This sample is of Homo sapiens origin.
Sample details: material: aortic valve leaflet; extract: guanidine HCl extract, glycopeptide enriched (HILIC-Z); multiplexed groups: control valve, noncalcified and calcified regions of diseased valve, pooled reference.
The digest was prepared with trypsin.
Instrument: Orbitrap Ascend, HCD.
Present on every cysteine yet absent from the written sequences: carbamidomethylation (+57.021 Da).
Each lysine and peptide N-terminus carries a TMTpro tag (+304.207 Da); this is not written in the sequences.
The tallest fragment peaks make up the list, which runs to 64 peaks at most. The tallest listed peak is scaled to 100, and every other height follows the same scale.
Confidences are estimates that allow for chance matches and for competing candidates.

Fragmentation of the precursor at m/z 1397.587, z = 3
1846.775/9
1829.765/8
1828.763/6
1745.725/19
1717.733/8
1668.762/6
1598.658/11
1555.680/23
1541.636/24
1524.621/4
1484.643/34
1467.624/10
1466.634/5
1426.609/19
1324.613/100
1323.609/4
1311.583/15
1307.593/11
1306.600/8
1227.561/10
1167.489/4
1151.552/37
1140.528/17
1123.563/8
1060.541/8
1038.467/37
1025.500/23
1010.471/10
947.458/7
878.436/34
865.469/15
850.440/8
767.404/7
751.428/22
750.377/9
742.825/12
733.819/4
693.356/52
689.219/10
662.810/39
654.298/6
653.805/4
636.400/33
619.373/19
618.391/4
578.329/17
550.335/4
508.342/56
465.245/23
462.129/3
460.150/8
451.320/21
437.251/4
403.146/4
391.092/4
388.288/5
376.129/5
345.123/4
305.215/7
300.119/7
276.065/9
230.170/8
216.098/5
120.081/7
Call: CIDGQCICDDGFTGEDCSQLACPSDCNDQGK (confident)
Protein match: Tenascin (TNC, P24821) | Species: Homo sapiens | Neutral mass: 4189.739 Da | Order not fixed by the main ion series: G14-Q19
What each peak is:
Imm-F: 120.081
int. SQ: 216.098
int. CD: 276.065
int. PSD: 300.119
whole tag: 305.215
int. CPS: 345.123
int. CSQ: 376.129
int. CDD: 391.092
int. TGED: 403.146
a1: 437.251
y1: 451.320
int. CPSD: 460.150
int. GEDC: 462.129
b1: 465.245
y2: 508.342
a2: 550.335
b2: 578.329
y3-H2O: 618.391
y3-NH3: 619.373
y3: 636.400
y9-H2O²⁺: 653.805
y9-NH3²⁺: 654.298
y9²⁺: 662.810
int. PSDCND: 689.219
b3: 693.356
y10-H2O²⁺: 733.819
y10²⁺: 742.825
b4: 750.377
y4: 751.428
a5: 850.440
y5: 865.469
b5: 878.436
a6: 1010.471
y6: 1025.500
b6: 1038.467
a7: 1123.563
y7: 1140.528
b7: 1151.552
y8: 1227.561
y9-H2O: 1306.600
y9-NH3: 1307.593
b8: 1311.583
y9: 1324.613
b9: 1426.609
y10-H2O: 1466.634
y10-NH3: 1467.624
y10: 1484.643
b10-NH3: 1524.621
b10: 1541.636
y11: 1555.680
b11: 1598.658
y12: 1668.762
a12: 1717.733
b12: 1745.725
b13-H2O: 1828.763
b13-H2O 13C: 1829.765
b13: 1846.775